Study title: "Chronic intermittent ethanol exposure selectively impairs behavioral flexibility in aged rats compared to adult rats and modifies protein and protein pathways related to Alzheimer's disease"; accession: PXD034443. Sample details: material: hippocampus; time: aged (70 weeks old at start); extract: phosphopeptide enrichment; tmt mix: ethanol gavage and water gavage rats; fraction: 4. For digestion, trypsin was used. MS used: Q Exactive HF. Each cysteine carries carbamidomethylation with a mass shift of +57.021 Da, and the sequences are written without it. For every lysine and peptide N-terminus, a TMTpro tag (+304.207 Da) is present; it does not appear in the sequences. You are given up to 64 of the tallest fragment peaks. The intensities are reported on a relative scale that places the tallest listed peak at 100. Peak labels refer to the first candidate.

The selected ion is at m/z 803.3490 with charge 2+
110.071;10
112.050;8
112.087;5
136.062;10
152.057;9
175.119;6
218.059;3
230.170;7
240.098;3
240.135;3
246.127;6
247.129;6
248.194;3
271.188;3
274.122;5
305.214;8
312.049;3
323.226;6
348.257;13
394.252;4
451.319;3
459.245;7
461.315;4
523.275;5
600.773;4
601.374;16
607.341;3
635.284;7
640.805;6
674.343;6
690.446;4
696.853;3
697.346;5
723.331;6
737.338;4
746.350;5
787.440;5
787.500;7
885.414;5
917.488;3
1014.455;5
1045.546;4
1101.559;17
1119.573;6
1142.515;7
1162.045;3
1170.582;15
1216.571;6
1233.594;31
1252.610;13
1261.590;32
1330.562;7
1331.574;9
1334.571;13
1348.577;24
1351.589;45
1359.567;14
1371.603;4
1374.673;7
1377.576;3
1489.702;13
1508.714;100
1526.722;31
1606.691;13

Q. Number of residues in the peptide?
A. It has 11 residues.

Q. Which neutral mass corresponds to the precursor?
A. 1604.683 Da, found by subtracting 1.00728 from the m/z and multiplying the difference by 2.

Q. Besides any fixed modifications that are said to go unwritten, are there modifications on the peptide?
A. Yep: phosphorylation on S3.

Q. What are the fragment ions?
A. y2 247.129; b1 461.315; b5 885.414; b6 1014.455; b7 1142.515; b9 1359.567; b3-H3PO4 601.374; b5-H3PO4 787.440; b8-H3PO4 1101.559; b9-H3PO4 1261.590; b10-H3PO4 1374.673; a9 1331.574; imm. R-NH3 112.087; intact tag 305.214

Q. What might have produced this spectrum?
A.
  RAS[Phospho]GEEQGCLD (almost certain, 99%)

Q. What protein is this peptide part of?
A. Purine-rich element-binding protein gamma (Purg, A6IVT5), residues 341 to 351.